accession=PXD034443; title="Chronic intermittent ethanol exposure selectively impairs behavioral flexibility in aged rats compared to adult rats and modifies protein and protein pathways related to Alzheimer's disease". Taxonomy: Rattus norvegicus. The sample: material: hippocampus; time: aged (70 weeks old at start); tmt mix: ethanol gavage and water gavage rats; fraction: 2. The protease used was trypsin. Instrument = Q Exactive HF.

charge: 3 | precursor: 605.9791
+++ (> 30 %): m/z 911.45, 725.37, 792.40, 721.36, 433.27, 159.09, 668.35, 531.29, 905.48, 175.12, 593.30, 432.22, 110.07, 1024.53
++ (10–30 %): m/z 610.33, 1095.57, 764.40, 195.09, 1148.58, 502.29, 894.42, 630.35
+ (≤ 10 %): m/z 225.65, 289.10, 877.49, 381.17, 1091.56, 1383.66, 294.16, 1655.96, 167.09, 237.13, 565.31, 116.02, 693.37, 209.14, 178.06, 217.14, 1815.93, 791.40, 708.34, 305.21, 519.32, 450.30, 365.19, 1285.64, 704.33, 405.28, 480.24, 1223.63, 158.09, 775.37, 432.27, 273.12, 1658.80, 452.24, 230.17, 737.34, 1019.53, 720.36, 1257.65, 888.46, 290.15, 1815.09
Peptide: (+304.21)-QC(+57.02)QALWGHVAADR [firm, 99%]
Modifications: a TMTpro tag on the N-terminus and carbamidomethylation on C2
Chemical formula: C72[13C]7H123N23[15N]2O22S
Backbone bonds with an ion: 11 of 12
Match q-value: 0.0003
Protein match: ADAM metallopeptidase domain 11 (Adam11, D4A6U1)
Protein positions: 518-530
Taxon: Rattus norvegicus
Residues the ladder does not order: none
Annotated peaks: 175.12 is y1, 290.15 is y2, 432.22 is y4, 531.29 is y5, 668.35 is y6, 725.37 is y7, 911.45 is y8, 1024.53 is y9, 1095.57 is y10, 1223.63 is y11, 1383.66 is y12, 433.27 is b1, 593.30 is b2, 721.36 is b3, 792.40 is b4, 905.48 is b5, 1091.56 is b6, 1148.58 is b7, 1285.64 is b8, 158.09 is y1-NH3, 273.12 is y2-NH3, 708.34 is y7-NH3, 894.42 is y8-NH3, 704.33 is b3-NH3, 775.37 is b4-NH3, 888.46 is b5-NH3, 405.28 is a1, 565.31 is a2, 693.37 is a3, 764.40 is a4, 877.49 is a5, 1257.65 is a8, 1815.93 is precursor, 167.09 is internal GH-CO, 195.09 is internal GH, 209.14 is internal HV-CO, 237.13 is internal HV, 289.10 is internal C(+57.02)Q, 294.16 is internal GHV, 365.19 is internal GHVA, 381.17 is internal WGH, 480.24 is internal WGHV, 110.07 is imm(H), 159.09 is imm(W), 305.21 is cleaved tag